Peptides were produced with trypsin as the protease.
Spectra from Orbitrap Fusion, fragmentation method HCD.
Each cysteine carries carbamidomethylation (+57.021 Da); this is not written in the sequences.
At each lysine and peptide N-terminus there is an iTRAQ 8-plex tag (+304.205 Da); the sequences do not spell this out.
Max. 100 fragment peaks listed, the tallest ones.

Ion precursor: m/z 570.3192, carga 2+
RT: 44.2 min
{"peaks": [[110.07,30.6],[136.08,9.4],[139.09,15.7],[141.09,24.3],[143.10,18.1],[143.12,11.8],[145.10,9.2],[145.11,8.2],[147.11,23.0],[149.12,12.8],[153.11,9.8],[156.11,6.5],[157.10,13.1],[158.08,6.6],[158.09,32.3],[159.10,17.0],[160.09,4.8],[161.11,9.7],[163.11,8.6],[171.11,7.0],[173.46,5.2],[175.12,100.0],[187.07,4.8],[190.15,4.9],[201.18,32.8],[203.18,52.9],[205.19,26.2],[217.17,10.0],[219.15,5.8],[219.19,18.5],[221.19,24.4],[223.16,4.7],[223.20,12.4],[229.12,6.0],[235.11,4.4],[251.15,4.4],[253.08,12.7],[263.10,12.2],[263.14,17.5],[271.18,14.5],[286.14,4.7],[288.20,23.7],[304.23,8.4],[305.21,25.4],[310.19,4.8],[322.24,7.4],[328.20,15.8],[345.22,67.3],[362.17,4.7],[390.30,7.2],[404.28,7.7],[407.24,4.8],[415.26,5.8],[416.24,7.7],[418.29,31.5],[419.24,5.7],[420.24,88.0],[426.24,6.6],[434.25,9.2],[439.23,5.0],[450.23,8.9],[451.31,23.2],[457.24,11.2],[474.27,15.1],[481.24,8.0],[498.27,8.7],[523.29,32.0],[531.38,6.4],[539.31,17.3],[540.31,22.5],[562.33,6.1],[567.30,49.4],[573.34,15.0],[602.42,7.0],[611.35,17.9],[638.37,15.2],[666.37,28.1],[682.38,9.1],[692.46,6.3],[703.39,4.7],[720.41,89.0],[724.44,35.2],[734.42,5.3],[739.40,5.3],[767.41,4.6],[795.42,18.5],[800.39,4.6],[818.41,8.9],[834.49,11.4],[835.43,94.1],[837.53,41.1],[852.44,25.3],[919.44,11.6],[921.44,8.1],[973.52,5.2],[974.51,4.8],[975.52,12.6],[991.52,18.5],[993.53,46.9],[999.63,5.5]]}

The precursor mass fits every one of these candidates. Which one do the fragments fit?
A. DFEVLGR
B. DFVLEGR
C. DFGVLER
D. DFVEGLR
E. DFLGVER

The answer is D. Match counts for b and y ions: 7 for A, 7 for B, 5 for C, 11 for D and 5 for E.

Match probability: 99%
Peaks accounted for: 175.12 y1, 720.41 y6, 420.24 b1, 345.22 y3, 567.30 b2, 158.09 y1-NH3, 666.37 b3, 852.44 b5, 288.20 y2, 795.42 b4, 539.31 a2, 328.20 y3-NH3, 474.27 y4, 573.34 y5, 271.18 y2-NH3, 457.24 y4-NH3, 286.14 int(VEG)